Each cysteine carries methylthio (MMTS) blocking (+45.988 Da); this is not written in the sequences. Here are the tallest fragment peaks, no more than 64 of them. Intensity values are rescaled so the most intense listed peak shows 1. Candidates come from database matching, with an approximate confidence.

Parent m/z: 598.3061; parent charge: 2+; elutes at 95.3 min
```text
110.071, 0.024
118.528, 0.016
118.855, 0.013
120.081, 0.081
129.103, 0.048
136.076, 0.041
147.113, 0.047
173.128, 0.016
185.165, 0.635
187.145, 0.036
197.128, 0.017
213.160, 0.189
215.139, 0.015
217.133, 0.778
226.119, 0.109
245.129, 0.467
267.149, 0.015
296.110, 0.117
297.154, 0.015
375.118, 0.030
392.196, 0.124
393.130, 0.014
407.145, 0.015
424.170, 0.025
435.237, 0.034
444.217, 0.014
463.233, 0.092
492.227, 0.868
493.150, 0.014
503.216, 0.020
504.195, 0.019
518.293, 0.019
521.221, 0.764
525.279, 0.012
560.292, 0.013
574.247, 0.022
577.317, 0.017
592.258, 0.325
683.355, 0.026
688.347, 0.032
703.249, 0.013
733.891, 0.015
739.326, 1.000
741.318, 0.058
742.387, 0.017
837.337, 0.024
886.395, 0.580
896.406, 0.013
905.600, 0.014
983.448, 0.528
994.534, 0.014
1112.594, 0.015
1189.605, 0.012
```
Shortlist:
#1 VIPFFAPQCK (0.99)
Modified residues: only the fixed ones | Matched intensity: 92% | Bonds covered: 8 of 9 | Observed mass: 1194.598 Da
Marked peaks:
m/z 120.081: Imm-F
m/z 129.103: y1-H2O
m/z 147.113: y1
m/z 185.165: a2
m/z 213.160: b2
m/z 217.133: PF-CO internal
m/z 226.119: PQ internal
m/z 245.129: PF internal
m/z 296.110: y2
m/z 297.154: APQ internal
m/z 375.118: PQC internal
m/z 392.196: PFF internal
m/z 407.145: y3-NH3
m/z 424.170: y3
m/z 463.233: PFFA internal
m/z 492.227: y8 2+
m/z 504.195: y4-NH3
m/z 521.221: y4
m/z 592.258: y5
m/z 688.347: PFFAPQ internal
m/z 739.326: y6
m/z 886.395: y7
m/z 983.448: y8

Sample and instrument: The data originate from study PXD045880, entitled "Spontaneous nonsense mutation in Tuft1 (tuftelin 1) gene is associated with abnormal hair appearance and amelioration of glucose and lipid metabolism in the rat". Species sampled: Rattus norvegicus. Sample conditions: strain: BXH6 recombinant inbred; material: liver; genotype: Tuft1 nonsense mutant. Proteolysis was carried out with trypsin. Precursors were fragmented using HCD; instrument: Orbitrap Exploris 480.